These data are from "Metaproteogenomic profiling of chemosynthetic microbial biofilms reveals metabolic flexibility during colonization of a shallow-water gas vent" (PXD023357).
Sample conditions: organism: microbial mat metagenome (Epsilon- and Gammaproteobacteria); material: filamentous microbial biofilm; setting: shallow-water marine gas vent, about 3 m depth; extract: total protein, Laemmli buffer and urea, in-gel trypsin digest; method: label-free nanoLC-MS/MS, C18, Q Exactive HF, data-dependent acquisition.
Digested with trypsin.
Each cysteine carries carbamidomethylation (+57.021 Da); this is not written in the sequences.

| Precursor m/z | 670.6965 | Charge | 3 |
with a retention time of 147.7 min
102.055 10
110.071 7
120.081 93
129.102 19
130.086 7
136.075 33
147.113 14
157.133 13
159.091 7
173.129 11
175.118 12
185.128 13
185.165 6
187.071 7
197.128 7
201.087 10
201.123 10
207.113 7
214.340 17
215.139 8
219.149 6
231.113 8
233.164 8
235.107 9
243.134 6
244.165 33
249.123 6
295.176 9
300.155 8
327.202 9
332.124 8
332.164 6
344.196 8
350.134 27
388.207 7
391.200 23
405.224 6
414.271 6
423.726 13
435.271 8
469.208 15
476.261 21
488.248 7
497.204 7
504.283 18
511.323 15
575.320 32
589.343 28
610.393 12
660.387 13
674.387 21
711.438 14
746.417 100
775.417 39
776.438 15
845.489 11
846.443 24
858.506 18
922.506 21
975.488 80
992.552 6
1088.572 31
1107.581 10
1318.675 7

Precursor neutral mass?
Evaluating 3 × (m/z − 1.00728) gives 2009.068 Da.

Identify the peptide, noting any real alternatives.
1. HGPIALADAELFTVALM[Oxidation]PK: 0.99

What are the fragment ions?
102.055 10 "imm E"
110.071 7 "imm H"
120.081 93 "imm F"
129.102 19 "y1-H2O"
130.086 7 "y1-NH3"
136.075 33 "?"
147.113 14 "y1"
157.133 13 "int. IA-CO"
159.091 7 "?"
173.129 11 "int. TV-CO"
175.118 12 "?"
185.128 13 "int. IA"
185.165 6 "?"
187.071 7 "int. AD"
197.128 7 "?"
201.087 10 "int. AE"
201.123 10 "int. TV"
207.113 7 "?"
214.340 17 "?"
215.139 8 "int. EL-CO"
219.149 6 "?"
231.113 8 "int. FT-H2O"
233.164 8 "?"
235.107 9 "?"
243.134 6 "int. EL"
244.165 33 "y2"
249.123 6 "int. FT"
295.176 9 "b6++"
300.155 8 "int. LAD"
327.202 9 "y3-CH4SO"
332.124 8 "?"
332.164 6 "int. ALM[Oxidation]"
344.196 8 "?"
350.134 27 "?"
388.207 7 "b8++"
391.200 23 "y3"
405.224 6 "b4"
414.271 6 "?"
423.726 13 "b9++"
435.271 8 "?"
469.208 15 "?"
476.261 21 "b5"
488.248 7 "b10++"
497.204 7 "?"
504.283 18 "y4"
511.323 15 "y5-CH4SO"
575.320 32 "y5"
589.343 28 "b6"
610.393 12 "y6-CH4SO"
660.387 13 "b7"
674.387 21 "y6"
711.438 14 "y7-CH4SO"
746.417 100 "?"
775.417 39 "?"
776.438 15 "?"
845.489 11 "?"
846.443 24 "b9"
858.506 18 "y8-CH4SO"
922.506 21 "y8"
975.488 80 "b10"
992.552 6 "?"
1088.572 31 "b11"
1107.581 10 "?"
1318.675 7 "b13-H2O"